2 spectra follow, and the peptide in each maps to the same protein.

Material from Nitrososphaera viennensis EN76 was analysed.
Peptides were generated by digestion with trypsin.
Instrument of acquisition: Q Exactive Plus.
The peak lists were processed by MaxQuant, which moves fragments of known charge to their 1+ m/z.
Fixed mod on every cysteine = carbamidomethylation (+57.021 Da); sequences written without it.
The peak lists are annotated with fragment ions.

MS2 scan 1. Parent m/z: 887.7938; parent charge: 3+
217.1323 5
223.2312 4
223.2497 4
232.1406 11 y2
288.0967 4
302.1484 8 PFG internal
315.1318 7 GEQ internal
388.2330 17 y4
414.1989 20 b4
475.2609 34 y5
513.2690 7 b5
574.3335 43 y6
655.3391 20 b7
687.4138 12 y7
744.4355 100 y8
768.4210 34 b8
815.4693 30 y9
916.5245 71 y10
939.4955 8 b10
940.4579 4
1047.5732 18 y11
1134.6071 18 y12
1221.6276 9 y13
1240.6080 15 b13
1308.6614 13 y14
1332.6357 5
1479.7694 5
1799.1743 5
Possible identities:
1) VGEQVAAIGNPFGLSSSMTAGIVSGVGR (0.99)

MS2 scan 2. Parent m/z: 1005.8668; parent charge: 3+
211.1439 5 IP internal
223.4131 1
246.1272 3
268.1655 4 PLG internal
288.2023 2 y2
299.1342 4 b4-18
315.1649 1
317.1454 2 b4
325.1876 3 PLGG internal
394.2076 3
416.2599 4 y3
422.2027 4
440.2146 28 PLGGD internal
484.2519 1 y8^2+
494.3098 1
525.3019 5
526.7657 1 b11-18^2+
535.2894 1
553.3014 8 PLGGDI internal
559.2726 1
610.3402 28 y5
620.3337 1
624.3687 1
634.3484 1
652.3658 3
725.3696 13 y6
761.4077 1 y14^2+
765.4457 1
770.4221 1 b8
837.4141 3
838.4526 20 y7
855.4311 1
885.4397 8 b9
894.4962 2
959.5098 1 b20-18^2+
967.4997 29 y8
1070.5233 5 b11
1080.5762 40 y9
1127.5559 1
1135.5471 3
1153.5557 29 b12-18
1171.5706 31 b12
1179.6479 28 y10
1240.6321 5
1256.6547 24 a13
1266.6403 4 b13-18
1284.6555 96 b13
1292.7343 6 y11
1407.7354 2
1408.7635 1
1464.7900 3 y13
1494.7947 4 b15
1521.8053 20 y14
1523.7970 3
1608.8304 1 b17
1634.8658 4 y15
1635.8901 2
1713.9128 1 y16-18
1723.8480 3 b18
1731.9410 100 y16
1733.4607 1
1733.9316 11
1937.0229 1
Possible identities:
1) AGSTPTRVDGQTIPLGGDIVLELDGHQIR (0.99)

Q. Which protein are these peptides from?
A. Putative 2-alkenal reductase (NVIE_011300, A0A060HP70).

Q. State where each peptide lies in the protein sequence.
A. VGEQVAAIGNPFGLSSSMTAGIVSGVGR (180-207), AGSTPTRVDGQTIPLGGDIVLELDGHQIR (332-360).

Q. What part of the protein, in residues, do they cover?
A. Sequence coverage is 14% (57 of 406 residues).